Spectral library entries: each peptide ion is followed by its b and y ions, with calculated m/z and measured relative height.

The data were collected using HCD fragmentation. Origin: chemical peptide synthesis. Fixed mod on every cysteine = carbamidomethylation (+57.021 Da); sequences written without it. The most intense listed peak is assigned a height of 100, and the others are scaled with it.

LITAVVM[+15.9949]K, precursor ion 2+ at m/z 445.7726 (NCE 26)
147.1128 <1%> y1
227.1754 <30%> b2
294.1482 <12%> y2
328.2231 <3%> b3
332.6885 <3%> y6^2+
389.2306 <1%> y7^2+
393.2166 <13%> y3
492.2850 <11%> y4
563.3221 <12%> y5
664.3698 <100%> y6
777.4539 <6%> y7

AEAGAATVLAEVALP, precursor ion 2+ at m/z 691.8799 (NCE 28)
116.0706 <100%> y1
201.0870 <26%> b2
229.1547 <28%> y2
272.1241 <8%> b3
400.1827 <10%> b5
471.2198 <6%> b6
528.3028 <7%> y5
671.3359 <10%> b8
784.4199 <17%> b9
855.4570 <12%> b10
984.4996 <41%> b11
1083.5681 <15%> b12
1154.6052 <35%> b13

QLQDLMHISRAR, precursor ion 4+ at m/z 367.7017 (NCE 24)
175.1190 <5%> y1
242.1499 <4%> b2
245.1482 <5%> y4^2+
247.1489 <16%> y6^3+
290.8291 <12%> y7^3+
301.6903 <27%> y5^2+
328.5238 <22%> y8^3+
366.8661 <25%> y9^3+
370.2197 <100%> y6^2+
409.5523 <4%> y10^3+
435.7400 <82%> y7^2+
447.2469 <3%> y11^3+
485.2354 <3%> b4
489.2892 <3%> y4
492.2820 <22%> y8^2+
549.7955 <31%> y9^2+
602.3733 <3%> y5
613.8248 <9%> y10^2+

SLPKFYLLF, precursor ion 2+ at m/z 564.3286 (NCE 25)
166.0863 <93%> y1
201.1234 <36%> b2
279.1703 <34%> y2
368.7050 <2%> b6^2+
392.2544 <1%> y3
425.2471 <6%> b7^2+
464.2706 <100%> y7^2+
481.7891 <2%> b8^2+
555.3177 <2%> y4
573.3395 <2%> b5
736.4028 <17%> b6
830.4811 <4%> y6
849.4869 <83%> b7
927.5339 <99%> y7
962.5710 <39%> b8

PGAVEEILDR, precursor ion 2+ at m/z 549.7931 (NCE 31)
155.0815 <52%> b2
175.1190 <31%> y1
226.1186 <90%> b3
290.1459 <9%> y2
325.1870 <37%> b4
403.2299 <18%> y3
454.2296 <14%> b5
516.3140 <22%> y4
583.2722 <9%> b6
645.3566 <42%> y5
696.3563 <6%> b7
774.3992 <100%> y6
809.4404 <2%> b8
873.4677 <49%> y7
924.4673 <4%> b9
944.5048 <39%> y8
1001.5262 <83%> y9

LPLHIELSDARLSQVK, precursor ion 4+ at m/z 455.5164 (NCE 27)
147.1128 <4%> y1
211.1441 <4%> b2
246.1812 <1%> y2
352.2105 <2%> b6^2+
401.2507 <62%> y7^2+
458.7642 <1%> y8^2+
461.2871 <5%> b4
499.2791 <33%> y13^3+
502.2802 <5%> y9^2+
509.7820 <2%> b9^2+
536.9738 <14%> y14^3+
558.8222 <11%> y10^2+
569.3247 <100%> y15^3+
623.3435 <13%> y11^2+
679.8856 <16%> y12^2+
703.4138 <3%> b6
748.4150 <12%> y13^2+
804.9570 <2%> y14^2+

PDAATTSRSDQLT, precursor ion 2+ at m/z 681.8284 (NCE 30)
120.0655 <10%> y1
213.0870 <83%> b2
233.1496 <16%> y2
284.1241 <85%> b3
355.1612 <40%> b4
361.2082 <3%> y3
444.2145 <2%> b9^2+
456.2089 <12%> b5
501.7280 <19%> b10^2+
557.2566 <15%> b6
563.2672 <2%> y5
565.7573 <100%> b11^2+
622.2993 <37%> b12^2+
719.3682 <7%> y6
800.3897 <8%> b8
806.4003 <20%> y7
887.4218 <3%> b9
907.4479 <45%> y8
1002.4487 <24%> b10
1008.4956 <72%> y9
1079.5327 <39%> y10
1130.5072 <31%> b11
1150.5698 <47%> y11
1243.5913 <3%> b12
1265.5968 <35%> y12

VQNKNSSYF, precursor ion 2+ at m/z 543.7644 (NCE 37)
166.0863 <100%> y1
228.1343 <47%> b2
329.1496 <31%> y2
342.1772 <12%> b3
430.2009 <2%> y7^2+
470.2722 <4%> b4
584.3151 <8%> b5
671.3471 <4%> b6
745.3515 <6%> y6
758.3792 <8%> b7
859.3945 <10%> y7